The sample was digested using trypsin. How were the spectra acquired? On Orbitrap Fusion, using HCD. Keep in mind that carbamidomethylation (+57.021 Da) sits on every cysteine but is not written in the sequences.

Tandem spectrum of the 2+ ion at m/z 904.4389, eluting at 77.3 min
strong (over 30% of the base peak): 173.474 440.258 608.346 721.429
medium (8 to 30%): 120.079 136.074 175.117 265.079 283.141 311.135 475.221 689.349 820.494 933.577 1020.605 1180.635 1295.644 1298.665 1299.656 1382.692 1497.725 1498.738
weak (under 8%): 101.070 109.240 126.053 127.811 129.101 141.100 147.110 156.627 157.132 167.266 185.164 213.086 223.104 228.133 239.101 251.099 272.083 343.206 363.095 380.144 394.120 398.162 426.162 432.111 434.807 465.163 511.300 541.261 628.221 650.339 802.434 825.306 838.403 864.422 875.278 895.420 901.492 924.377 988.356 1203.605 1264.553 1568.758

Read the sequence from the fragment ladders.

Precursor record: m/z 904.4389 | charge 2+ | neutral mass 1806.863 Da.

Reading the y ions from the C-terminus, with water plus a proton (19.018) as the start:
y1 175.117: +156.099 = R
y3 343.206: +168.089 = a gap consistent with A + P
y4 440.258: +97.052 = P
y5 511.300: +71.042 = A
y6 608.346: +97.046 = P
y7 721.429: +113.083 = L/I
y8 820.494: +99.065 = V
y9 933.577: +113.083 = L/I
y10 1020.605: +87.028 = S
y11 1180.635: +160.030 = C(+57.02)
y13 1382.692: +202.057 = a gap consistent with D + S
y14 1497.725: +115.033 = D
Delta (MH+ - last y): 310.15 = a gap consistent with F + Y

With a proton (1.007) as the starting point, the b ladder from the N-terminus reads:
b2 311.135: +310.128 = a gap consistent with F + Y
b3 426.162: +115.027 = D
b5 628.221: +202.059 = a gap consistent with A + M, or D + S
b7 875.278: +247.057 = a gap consistent with C(+57.02) + S
b8 988.356: +113.078 = L/I

Sequence with mass gaps: (310.128 Da)D(202.059 Da)CSLVLPAP(168.089 Da)R. Any L could be I.

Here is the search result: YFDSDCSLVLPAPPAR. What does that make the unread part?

Gap 310.128 -> YF (310.132)
Gap 202.059 -> SD (202.059)
Gap 168.089 -> PA (168.090)
Peptide mass: 1806.861 Da (calculated).

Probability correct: 99%
Fragment ions:
120.079	imm. F
136.074	imm. Y
175.117	y1
283.141	a2
311.135	b2
343.206	y3
363.095	internal SDC
398.162	a3
426.162	b3
440.258	y4
511.300	y5
608.346	y6
628.221	b5
721.429	y7
820.494	y8
875.278	b7
895.420	precursor-H2O^2
933.577	y9
988.356	b8
1020.605	y10
1180.635	y11
1382.692	y13
1497.725	y14
1498.738	y14 13C